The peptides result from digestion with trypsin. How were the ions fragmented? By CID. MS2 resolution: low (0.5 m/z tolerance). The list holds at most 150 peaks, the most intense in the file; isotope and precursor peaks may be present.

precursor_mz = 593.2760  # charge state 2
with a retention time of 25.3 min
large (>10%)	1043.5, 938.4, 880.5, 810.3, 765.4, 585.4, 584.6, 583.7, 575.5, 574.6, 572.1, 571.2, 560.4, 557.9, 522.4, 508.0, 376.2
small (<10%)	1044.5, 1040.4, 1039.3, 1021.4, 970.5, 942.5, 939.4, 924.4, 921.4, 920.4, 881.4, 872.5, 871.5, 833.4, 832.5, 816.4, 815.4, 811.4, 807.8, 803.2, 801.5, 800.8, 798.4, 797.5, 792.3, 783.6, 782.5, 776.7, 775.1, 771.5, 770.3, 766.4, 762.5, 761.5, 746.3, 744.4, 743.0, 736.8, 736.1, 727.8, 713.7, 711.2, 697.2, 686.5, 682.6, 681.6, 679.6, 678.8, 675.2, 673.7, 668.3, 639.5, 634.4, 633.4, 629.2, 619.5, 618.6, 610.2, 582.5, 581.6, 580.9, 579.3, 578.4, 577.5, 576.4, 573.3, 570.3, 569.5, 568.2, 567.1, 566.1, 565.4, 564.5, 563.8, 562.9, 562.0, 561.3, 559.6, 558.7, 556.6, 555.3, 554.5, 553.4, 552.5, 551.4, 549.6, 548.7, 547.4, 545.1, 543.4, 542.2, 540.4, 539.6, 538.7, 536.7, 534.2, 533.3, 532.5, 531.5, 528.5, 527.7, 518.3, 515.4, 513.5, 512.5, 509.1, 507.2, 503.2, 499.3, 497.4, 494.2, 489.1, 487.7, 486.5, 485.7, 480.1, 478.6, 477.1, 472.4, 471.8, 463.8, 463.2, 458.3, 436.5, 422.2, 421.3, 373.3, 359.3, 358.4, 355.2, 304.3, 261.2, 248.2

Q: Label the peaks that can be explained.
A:
y_2 +TK	248.2
y_3 +Q	376.2
y_6 +M[Oxidation]EI	765.4
y_7 +D	880.5
y_8 +Y	1043.5
y_8++	522.4
y_9++ +A	557.9
b_5	568.2
b_6 +E	697.2
b_7 +I	810.3
b_8 +Q	938.4
b_7-H2O	792.3
b_8-H2O	920.4
b_9-H2O	1021.4
precursor-H2O++	584.6
y_6 M+1	766.4
b_7 M+1	811.4
y_7 M+1	881.4
b_8 M+1	939.4
y_8 M+1	1044.5

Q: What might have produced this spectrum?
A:
1. AAYDM[Oxidation]EIQTK | 0.99

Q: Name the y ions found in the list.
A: y2, y3, y6, y7, y8 and y9.

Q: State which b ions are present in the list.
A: b5, b6, b7 and b8.

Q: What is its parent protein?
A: Band 7 domain-containing protein (A0A8W8L6N7), residues 231 to 240 (shared; other genes: 1).

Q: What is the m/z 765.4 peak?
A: The peak at m/z 765.4 is assigned to y_6, which represents the last 6 residues (MEIQTK), charge 1+.